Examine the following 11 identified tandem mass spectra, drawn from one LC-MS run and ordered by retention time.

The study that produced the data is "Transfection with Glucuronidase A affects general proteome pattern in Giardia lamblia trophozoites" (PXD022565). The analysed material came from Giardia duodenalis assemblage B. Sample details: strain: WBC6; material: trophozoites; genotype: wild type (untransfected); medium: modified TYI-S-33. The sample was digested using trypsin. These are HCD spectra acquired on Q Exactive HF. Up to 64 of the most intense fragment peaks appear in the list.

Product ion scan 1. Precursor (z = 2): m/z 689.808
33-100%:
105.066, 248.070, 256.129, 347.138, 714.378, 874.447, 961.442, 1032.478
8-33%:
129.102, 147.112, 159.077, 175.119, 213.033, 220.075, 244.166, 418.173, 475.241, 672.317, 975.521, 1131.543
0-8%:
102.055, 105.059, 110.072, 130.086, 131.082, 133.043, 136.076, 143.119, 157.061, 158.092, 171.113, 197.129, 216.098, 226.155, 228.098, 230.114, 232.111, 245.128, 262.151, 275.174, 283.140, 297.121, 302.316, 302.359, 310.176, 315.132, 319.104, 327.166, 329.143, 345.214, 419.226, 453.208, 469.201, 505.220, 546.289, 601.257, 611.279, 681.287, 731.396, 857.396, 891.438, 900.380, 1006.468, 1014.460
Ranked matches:
- SC(cam)VASC(cam)PANSTPK (0.99)
Chemical formula: C54H91N17O21S2 | Theoretical neutral mass: 1377.6017 Da
Assignments: {"y1-H2O": 129.102, "y1-NH3": 130.086, "int. AS-CO": 131.082, "imm. C(cam)": 133.043, "int. VA-CO": 143.119, "y1": 147.112, "int. AS": 159.077, "int. VA": 171.113, "a2": 220.075, "y2-H2O": 226.155, "y2": 244.166, "b2": 248.070, "int. PAN": 283.140, "y3": 345.214, "b3": 347.138, "b4": 418.173, "y5": 546.289, "y7": 714.378, "y9": 961.442, "y10-H2O": 1014.460, "y10": 1032.478, "y11": 1131.543}

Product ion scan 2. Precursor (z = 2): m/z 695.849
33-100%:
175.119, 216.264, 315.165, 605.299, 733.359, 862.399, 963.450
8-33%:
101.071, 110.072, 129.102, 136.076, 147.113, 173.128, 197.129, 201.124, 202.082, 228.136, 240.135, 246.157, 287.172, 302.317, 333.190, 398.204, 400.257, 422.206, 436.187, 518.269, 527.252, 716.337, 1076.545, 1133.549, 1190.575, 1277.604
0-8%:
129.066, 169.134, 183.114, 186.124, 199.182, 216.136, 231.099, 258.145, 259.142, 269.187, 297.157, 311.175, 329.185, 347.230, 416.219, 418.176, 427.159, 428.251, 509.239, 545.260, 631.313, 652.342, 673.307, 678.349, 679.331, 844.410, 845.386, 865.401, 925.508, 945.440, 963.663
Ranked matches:
- ISGGLTEQSGQSAR (0.99)
Chemical formula: C55H95N19O23 | Theoretical neutral mass: 1389.6848 Da
Assignments: {"imm. Q": 101.071, "a2": 173.128, "y1": 175.119, "b2-H2O": 183.114, "b2": 201.124, "int. SGG": 202.082, "int. GGL": 228.136, "int. TE": 231.099, "b3-H2O": 240.135, "y2": 246.157, "b3": 258.145, "a4": 287.172, "b4-H2O": 297.157, "b4": 315.165, "int. GGLT": 329.185, "y3": 333.190, "a5": 400.257, "b5": 428.251, "y5": 518.269, "y6": 605.299, "y7-NH3": 716.337, "y7": 733.359, "y8": 862.399, "y9-H2O": 945.440, "y9": 963.450, "y11": 1133.549, "y12": 1190.575, "y13": 1277.604}

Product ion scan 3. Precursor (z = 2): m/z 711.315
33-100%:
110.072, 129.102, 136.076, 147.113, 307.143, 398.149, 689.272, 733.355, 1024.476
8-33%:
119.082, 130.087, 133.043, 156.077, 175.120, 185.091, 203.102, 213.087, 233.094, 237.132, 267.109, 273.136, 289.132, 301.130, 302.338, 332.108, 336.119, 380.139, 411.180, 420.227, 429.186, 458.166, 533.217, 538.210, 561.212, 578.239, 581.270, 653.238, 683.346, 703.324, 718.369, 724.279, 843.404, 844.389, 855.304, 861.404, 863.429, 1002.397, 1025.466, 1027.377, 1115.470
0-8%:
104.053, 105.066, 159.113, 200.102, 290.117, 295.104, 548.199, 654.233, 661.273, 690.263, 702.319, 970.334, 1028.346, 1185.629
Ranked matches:
- MEHYQPSELC(cam)K (0.99)
Chemical formula: C60H92N16O20S2 | Theoretical neutral mass: 1420.6115 Da
Assignments: {"imm. M": 104.053, "imm. H": 110.072, "y1-H2O": 129.102, "y1-NH3": 130.087, "imm. C(cam)": 133.043, "imm. Y": 136.076, "y1": 147.113, "int. PS": 185.091, "a2": 233.094, "int. EH": 267.109, "int. HY-CO": 273.136, "y2-H2O": 289.132, "y2-NH3": 290.117, "int. HY": 301.130, "y2": 307.143, "b3-H2O": 380.139, "b3": 398.149, "y3": 420.227, "int. HYQ": 429.186, "a4": 533.217, "b4": 561.212, "y9++": 581.270, "a5": 661.273, "b5": 689.272, "y6": 733.355, "y7-H2O": 843.404, "y7-NH3": 844.389, "b8": 1002.397, "y8": 1024.476}

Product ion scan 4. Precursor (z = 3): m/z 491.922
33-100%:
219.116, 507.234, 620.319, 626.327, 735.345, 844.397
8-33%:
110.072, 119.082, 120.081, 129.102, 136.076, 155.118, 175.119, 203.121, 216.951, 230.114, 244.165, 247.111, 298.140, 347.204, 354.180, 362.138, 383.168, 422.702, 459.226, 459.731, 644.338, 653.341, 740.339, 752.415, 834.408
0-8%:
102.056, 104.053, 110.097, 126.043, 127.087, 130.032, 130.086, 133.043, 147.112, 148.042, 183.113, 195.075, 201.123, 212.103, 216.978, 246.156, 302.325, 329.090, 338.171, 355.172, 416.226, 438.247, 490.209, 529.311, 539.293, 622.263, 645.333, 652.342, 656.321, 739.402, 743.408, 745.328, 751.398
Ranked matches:
- FKEGC(cam)LISTGHPK (0.99)
Chemical formula: C65H104N18O19S | Theoretical neutral mass: 1472.7446 Da | Taxon: Giardia duodenalis
Assignments: {"imm. E": 102.056, "imm. H": 110.072, "imm. F": 120.081, "y1-H2O": 129.102, "y1-NH3": 130.086, "imm. C(cam)": 133.043, "y1": 147.112, "y2": 244.165, "int. STGH": 383.168, "y4": 438.247, "b8-H2O++": 459.226, "b8-H2O++ M+1": 459.731, "y5": 539.293, "b5": 622.263, "y6": 626.327, "b6": 735.345, "y7": 739.402}
Likely co-fragmented peptide: M(ox)VDIC(cam)TAR, charge 2, m/z 491.23; its peaks: y1 175.119, y2 246.156, b2 247.111, y3 347.204, b3 362.138, y4 507.234, y5 620.319, y7 834.408

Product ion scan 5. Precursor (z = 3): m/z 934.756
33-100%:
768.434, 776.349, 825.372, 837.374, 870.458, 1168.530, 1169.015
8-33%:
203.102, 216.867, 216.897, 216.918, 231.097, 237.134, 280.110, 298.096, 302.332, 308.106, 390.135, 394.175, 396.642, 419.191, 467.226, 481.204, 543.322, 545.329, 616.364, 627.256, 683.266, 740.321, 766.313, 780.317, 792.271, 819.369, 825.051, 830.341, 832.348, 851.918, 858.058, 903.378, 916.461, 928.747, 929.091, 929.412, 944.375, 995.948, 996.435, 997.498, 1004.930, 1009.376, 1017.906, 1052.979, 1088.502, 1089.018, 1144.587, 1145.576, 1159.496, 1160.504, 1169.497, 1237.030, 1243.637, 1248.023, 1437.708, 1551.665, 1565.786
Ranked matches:
- TEVHC(cam)ANC(cam)GAHQGHVFNDGPAPTGLR (0.99)
Chemical formula: C116H176N40O38S2 | Theoretical neutral mass: 2801.2511 Da
Assignments: {"a2": 203.102, "b2": 231.097, "b4": 467.226, "y5": 543.322, "b5": 627.256, "b12++": 683.266, "y8": 768.434, "b14++": 780.317, "y16++": 851.918, "y24+++": 858.058, "b16++": 903.378, "p-H2O+++": 928.747, "p-NH3+++": 929.091, "y19++": 995.948, "y10": 997.498, "b18++": 1017.906, "y20++": 1052.979, "y21++": 1088.502, "y11": 1144.587, "y22-H2O++": 1159.496, "y22++": 1168.530, "y23++": 1237.030, "y12": 1243.637, "y14": 1437.708, "y15": 1565.786}

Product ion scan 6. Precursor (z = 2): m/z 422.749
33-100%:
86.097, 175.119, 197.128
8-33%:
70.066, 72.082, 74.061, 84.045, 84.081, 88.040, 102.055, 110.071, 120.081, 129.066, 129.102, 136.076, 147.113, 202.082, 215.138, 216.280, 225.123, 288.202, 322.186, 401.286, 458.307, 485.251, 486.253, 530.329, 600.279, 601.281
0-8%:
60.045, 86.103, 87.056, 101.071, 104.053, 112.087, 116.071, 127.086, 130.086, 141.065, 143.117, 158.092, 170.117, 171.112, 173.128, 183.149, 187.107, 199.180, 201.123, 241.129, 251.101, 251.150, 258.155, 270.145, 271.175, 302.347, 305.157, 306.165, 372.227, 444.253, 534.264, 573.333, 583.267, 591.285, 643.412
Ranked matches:
- SNIELLR (0.99)
Chemical formula: C36H65N11O12 | Theoretical neutral mass: 843.4814 Da
Assignments: {"a1": 60.045, "imm. E-H2O": 84.045, "imm. L/I": 86.097, "imm. N": 87.056, "imm. E": 102.055, "imm. R-NH3": 112.087, "y1-NH3": 158.092, "y1": 175.119, "b2": 202.082, "y2-NH3": 271.175, "y2": 288.202, "y3": 401.286, "y4": 530.329, "y5": 643.412}
Likely co-fragmented peptide: TRFEGTDGLLR, charge 3, m/z 422.23; its peaks: b2 258.155, y4 458.307, b4 534.264, y5 573.333, b5 591.285

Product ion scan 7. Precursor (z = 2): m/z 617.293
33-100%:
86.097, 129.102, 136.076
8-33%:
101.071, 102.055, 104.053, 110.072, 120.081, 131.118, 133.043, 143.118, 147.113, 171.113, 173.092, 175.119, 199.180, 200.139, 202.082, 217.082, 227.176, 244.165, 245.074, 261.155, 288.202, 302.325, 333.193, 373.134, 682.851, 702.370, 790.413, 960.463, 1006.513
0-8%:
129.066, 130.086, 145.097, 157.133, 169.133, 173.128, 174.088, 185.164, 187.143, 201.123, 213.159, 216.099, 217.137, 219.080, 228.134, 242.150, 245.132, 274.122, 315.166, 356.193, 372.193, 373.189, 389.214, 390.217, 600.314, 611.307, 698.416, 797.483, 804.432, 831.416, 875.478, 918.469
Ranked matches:
- IC(cam)EELDDIAR (0.90)
Chemical formula: C50H84N14O20S | Theoretical neutral mass: 1232.5707 Da | Taxon: Giardia duodenalis
Assignments: {"imm. L/I": 86.097, "imm. E": 102.055, "imm. C(cam)": 133.043, "y1": 175.119, "b2": 274.122, "y7": 831.416, "y8": 960.463}

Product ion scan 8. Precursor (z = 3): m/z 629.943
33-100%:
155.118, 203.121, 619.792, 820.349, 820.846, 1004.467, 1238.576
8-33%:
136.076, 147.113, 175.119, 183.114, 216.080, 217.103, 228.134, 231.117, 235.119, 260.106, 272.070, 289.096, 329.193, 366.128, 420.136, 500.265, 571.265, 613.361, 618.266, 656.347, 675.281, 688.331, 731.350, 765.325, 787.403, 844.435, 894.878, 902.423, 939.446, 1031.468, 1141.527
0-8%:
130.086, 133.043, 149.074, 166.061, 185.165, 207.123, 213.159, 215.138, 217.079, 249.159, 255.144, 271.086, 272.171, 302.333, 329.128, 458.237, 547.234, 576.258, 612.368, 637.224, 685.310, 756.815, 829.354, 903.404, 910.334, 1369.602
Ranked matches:
- VMQC(cam)MPHC(cam)LIC(cam)EGPR (0.99)
Chemical formula: C76H126N24O22S5 | Theoretical neutral mass: 1886.8082 Da
Assignments: {"imm. C(cam)": 133.043, "y1": 175.119, "a2": 203.121, "int. PH-CO": 207.123, "b2": 231.117, "int. PH": 235.119, "y2-NH3": 255.144, "int. MQ": 260.106, "y2": 272.171, "int. QC(cam)": 289.096, "y3": 329.193, "int. MQC(cam)": 420.136, "y4": 458.237, "int. C(cam)LIC(cam)": 547.234, "y9++": 571.265, "y5": 618.266, "y10++": 619.792, "y11++": 685.310, "y6": 731.350, "y12-NH3++": 756.815, "y12++": 765.325, "y13-H2O++": 820.349, "y13-NH3++": 820.846, "y13++": 829.354, "y7": 844.435, "y14++": 894.878, "y8": 1004.467, "y9": 1141.527, "y10": 1238.576}

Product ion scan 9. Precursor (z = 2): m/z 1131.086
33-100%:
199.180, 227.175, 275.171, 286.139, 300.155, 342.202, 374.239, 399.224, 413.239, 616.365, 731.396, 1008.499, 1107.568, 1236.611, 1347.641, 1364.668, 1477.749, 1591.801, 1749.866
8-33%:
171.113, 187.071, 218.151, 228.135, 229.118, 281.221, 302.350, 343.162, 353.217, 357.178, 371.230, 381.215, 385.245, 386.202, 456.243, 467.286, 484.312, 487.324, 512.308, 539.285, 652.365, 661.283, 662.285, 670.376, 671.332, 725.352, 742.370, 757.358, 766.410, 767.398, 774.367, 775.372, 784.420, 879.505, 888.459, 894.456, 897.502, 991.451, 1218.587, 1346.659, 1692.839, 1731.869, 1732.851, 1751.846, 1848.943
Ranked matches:
- ILDAVGTNIQEVNYDEIVGAK (0.99)
Chemical formula: C99H161N25O35 | Theoretical neutral mass: 2260.1587 Da
Assignments: {"int. AV": 171.113, "int. DA": 187.071, "a2": 199.180, "y2": 218.151, "b2": 227.175, "int. NI": 228.135, "int. LD": 229.118, "y3": 275.171, "int. DAV": 286.139, "int. LDA": 300.155, "b3": 342.202, "int. EVN": 343.162, "int. QEV": 357.178, "y4": 374.239, "a4": 385.245, "int. GTNI": 386.202, "int. LDAV": 399.224, "b4": 413.239, "a5": 484.312, "y5": 487.324, "b5": 512.308, "y6": 616.365, "b7-H2O": 652.365, "b7": 670.376, "y7": 731.396, "b8-H2O": 766.410, "b8-NH3": 767.398, "b8": 784.420, "y8": 894.456, "b9": 897.502, "y9": 1008.499, "y10": 1107.568, "y11": 1236.611, "y12-H2O": 1346.659, "y12-NH3": 1347.641, "y12": 1364.668, "y13": 1477.749, "y14": 1591.801, "y15": 1692.839, "y16-H2O": 1731.869, "y16-NH3": 1732.851, "y16": 1749.866, "y17": 1848.943}

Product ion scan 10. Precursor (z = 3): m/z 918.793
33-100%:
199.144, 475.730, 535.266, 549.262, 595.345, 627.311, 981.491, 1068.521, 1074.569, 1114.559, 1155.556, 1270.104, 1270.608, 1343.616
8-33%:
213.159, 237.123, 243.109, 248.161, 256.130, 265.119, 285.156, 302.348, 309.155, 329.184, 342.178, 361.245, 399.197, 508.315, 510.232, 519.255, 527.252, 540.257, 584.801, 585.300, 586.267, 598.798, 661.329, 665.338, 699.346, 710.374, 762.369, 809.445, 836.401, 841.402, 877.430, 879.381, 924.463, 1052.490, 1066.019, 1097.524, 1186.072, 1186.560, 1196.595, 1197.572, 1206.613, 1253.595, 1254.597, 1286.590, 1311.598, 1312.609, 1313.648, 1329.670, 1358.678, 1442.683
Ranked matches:
- GQVNQPPEEGVYIHGLFLDAAAWDK (0.90)
Chemical formula: C126H184N32O38 | Theoretical neutral mass: 2753.3449 Da | Taxon: Giardia duodenalis
Assignments: {"b3": 285.156, "b4": 399.197, "b5-NH3": 510.232, "y4": 519.255, "b5": 527.252, "y6": 661.329, "b17-H2O++": 924.463, "b18-NH3++": 981.491, "y19++": 1066.019, "y20++": 1114.559, "y11": 1206.613}

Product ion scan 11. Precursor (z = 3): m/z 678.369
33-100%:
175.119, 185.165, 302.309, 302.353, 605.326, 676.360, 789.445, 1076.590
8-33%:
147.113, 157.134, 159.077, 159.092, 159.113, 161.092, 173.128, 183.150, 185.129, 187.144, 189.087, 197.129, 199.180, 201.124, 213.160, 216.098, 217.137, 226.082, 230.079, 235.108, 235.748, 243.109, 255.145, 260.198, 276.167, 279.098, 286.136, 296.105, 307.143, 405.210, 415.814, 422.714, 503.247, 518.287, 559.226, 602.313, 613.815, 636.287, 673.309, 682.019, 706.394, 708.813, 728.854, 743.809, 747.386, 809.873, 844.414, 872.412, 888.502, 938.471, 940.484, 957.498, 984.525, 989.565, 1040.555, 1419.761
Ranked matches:
- TSSQVVNQLSTVLASLETR (0.99)
Chemical formula: C85H149N25O32 | Theoretical neutral mass: 2032.0800 Da
Assignments: {"int. LA-CO": 157.134, "int. AS": 159.077, "a2": 161.092, "int. LS-CO": 173.128, "y1": 175.119, "int. LA": 185.129, "int. VL-CO": 185.165, "b2": 189.087, "int. LS": 201.124, "int. VL": 213.160, "int. SQ": 216.098, "int. NQ": 243.109, "y2": 276.167, "y3": 405.210, "b5": 503.247, "y4": 518.287, "b6": 602.313, "y5": 605.326, "y6": 676.360, "y7": 789.445, "b8": 844.414, "y8": 888.502, "b9-NH3": 940.484, "b9": 957.498, "y9": 989.565, "y10": 1076.590}